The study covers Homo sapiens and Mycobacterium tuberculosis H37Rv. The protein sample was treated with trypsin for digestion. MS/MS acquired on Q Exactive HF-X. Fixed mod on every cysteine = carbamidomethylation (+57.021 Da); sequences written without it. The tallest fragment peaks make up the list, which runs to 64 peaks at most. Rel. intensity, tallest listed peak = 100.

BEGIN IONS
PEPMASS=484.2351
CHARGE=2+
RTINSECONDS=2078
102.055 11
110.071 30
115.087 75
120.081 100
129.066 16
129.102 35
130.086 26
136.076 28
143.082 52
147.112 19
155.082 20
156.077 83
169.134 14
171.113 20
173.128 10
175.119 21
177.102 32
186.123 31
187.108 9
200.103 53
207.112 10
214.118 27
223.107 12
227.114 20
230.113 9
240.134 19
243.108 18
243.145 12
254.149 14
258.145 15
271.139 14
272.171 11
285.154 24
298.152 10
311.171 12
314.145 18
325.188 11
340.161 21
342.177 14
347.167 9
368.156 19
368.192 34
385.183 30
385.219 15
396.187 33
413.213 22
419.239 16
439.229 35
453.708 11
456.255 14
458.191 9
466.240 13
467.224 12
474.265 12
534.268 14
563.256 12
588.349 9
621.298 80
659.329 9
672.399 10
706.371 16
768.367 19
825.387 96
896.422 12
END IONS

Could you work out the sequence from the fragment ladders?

Precursor m/z = 484.2351, charge = 2+, neutral mass = 966.456 Da.

y ions in order from the C-terminus, measured from water plus a proton (19.018):
y? 419.239: +400.221 = a gap, not read here
y? 534.268: +115.029 = D
y? 621.298: +87.030 = S
y? 768.367: +147.069 = F
y? 825.387: +57.020 = G
y? 896.422: +71.035 = A
Delta (MH+ - last y): 71.04 = A

b ions in order from the N-terminus, measured from a proton (1.007):
b2 143.082: +142.075 = possibly A + A
b3 200.103: +57.021 = G
b4 347.167: +147.064 = F

Reading, N- to C-terminus: AAGFSD(400.221 Da) (unresolved stretches are given as masses).

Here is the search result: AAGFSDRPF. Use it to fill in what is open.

RPF accounts for the 400.221 gap (calc. 400.222).
Calculated mass 966.456 Da; observed 966.456 Da.

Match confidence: secure, 99%
Identified fragments:
ion	m/z
y3	419.24
y4	534.27
y5	621.30
y6	768.37
y7	825.39
y8	896.42
b2	143.08
b3	200.10
b4	347.17
a2	115.09
F immonium	120.08